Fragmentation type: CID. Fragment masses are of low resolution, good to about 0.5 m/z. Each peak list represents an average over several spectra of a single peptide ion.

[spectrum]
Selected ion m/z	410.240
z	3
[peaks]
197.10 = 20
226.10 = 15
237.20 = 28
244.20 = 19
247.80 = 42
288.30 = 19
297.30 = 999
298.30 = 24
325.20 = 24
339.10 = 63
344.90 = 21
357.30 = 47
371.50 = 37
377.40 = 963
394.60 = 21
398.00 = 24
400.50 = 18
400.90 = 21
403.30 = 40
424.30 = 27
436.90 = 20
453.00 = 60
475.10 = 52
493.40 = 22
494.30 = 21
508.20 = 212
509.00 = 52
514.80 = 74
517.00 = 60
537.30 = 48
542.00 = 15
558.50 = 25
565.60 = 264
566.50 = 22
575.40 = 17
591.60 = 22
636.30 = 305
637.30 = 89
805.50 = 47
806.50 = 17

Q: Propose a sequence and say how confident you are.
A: VPQVPDVHLPK
Probability: 0.99

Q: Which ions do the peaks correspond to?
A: 244.20 -> y2; 247.80 -> y4++; 297.30 -> y5++ or a3; 325.20 -> b3; 357.30 -> y3; 377.40 -> y10+++; 403.30 -> y7++; 424.30 -> b4; 436.90 -> b8++; 453.00 -> y8++; 508.20 -> y9-H2O++ or y9-NH3++; 517.00 -> y9++; 565.60 -> y10++; 636.30 -> b6; 637.30 -> b6 isotope; 805.50 -> y7; 806.50 -> y7 isotope

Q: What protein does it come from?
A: Periaxin (Prx, Q63425), residues 702 to 712.

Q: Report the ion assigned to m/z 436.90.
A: The ion b8++ gives the peak at m/z 436.90; it corresponds to the first 8 residues (VPQVPDVH), charge 2+.